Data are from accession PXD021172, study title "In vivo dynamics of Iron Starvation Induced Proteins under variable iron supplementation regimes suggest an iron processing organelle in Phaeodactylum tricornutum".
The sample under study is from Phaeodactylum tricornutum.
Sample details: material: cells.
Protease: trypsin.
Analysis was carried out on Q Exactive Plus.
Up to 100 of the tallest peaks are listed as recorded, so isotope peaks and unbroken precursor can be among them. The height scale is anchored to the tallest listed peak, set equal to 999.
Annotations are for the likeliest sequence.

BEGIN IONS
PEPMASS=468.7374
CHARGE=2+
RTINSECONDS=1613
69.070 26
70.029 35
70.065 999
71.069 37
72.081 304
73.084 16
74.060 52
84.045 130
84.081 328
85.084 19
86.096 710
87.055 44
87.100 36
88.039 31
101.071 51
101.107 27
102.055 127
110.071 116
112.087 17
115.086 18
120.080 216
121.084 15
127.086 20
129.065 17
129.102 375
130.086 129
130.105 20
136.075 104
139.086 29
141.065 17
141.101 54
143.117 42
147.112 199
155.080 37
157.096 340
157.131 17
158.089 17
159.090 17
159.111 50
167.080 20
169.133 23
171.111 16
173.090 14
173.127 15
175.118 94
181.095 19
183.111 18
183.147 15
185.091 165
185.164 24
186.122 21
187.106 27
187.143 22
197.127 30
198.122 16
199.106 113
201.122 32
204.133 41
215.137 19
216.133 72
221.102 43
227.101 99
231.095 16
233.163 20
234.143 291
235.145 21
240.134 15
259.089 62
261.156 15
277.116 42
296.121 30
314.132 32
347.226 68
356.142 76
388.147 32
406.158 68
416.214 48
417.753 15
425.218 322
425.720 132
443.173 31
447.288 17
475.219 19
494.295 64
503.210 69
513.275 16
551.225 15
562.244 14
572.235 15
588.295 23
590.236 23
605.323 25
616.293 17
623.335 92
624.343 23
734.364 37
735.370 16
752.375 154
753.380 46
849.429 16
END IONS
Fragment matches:
mz,ion
70.065,Imm-P
86.096,Imm-L/I
129.102,y1-H2O
157.096,a2
84.081,Imm-K-NH3
425.218,y7(2+)
234.143,y2
120.080,Imm-F
147.112,y1
185.091,b2
752.375,y6
425.720,y7(2+) 13C
84.045,Imm-E-H2O
130.086,y1-NH3
102.055,Imm-E
199.106,int(PE-CO)
227.101,int(PE)
623.335,y5
356.142,int(PEE)
216.133,y2-H2O
503.210,int(PEEF)
347.226,y3
406.158,int(EEF)
494.295,y4
259.089,int(EE)
416.214,y7-H2O(2+)
753.380,y6 13C
277.116,int(EF)
734.364,y6-H2O
71.069,Imm-P 13C
87.100,Imm-L/I 13C
314.132,b3
388.147,int(EEF-H2O)
201.122,int(IS)
443.173,b4
296.121,b3-H2O
101.107,Imm-K
605.323,y5-H2O
590.236,b5
624.343,y5 13C
235.145,y2 13C
233.163,int(FI-CO)
130.105,y1-H2O 13C
167.080,b2-H2O
85.084,Imm-K-NH3 13C
183.111,int(IS-H2O)
616.293,int(PEEFI)
735.370,y6-H2O 13C
849.429,y7
231.095,int(EE-CO)
121.084,Imm-F 13C
173.127,int(IS-CO)
261.156,int(FI)
572.235,b5-H2O
562.244,a5
Ranked matches:
#1 SPEEFISK (99%)
Molecular formula: C42H65N9O15
Error: +0.3 ppm
Cleavages seen: 7 of 7
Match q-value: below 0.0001
Protein match: phosphogluconate dehydrogenase (NADP(+)-dependent, decarboxylating) (PTTT1_LOCUS53780, A0A8J9T7Q1)
Position in protein: 37-44
Stretches of unproven order: none